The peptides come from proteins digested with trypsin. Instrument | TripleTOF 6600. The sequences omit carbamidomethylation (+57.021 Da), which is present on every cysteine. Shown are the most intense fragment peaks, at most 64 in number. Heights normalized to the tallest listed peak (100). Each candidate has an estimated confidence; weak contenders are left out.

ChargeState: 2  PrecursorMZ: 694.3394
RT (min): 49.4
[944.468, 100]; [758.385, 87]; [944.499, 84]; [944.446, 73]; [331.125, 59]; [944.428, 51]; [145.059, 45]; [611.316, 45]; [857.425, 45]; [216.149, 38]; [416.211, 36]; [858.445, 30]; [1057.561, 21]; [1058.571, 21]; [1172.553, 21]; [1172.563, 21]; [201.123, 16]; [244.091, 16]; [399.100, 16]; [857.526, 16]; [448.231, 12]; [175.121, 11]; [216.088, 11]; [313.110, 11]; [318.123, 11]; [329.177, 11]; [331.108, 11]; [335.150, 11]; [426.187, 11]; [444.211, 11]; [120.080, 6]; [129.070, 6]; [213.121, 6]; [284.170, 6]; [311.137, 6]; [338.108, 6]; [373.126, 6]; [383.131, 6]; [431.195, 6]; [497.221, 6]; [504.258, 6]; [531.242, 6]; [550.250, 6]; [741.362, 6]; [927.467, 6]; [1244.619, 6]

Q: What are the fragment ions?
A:
- Imm-F, 120.08
- b2, 145.06
- y1, 175.12
- int(LS), 201.12
- int(GAD), 244.09
- int(FY), 311.14
- b4-H2O, 313.11
- y2-NH3, 318.12
- b4, 331.13
- y2, 335.15
- a5, 416.21
- b5-H2O, 426.19
- y3-NH3, 431.20
- b5, 444.21
- y3, 448.23
- b6, 531.24
- y4, 611.32
- y5-NH3, 741.36
- y5, 758.39
- y6, 857.43
- y7-NH3, 927.47
- y7, 944.47
- y8, 1057.56
- y8 isotope, 1058.57
- y9, 1172.56

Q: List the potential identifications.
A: SGADLSVFYLCR - 99%

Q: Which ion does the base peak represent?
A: The annotation at m/z 944.468 is y7, which stands for the last 7 residues (SVFYLCR), charge 1+.

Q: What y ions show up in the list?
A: y1, y2, y3, y4, y5, y6, y7, y8 and y9.

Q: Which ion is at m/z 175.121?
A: What appears at m/z 175.121 is y1, namely the last residue (R), charge 1+.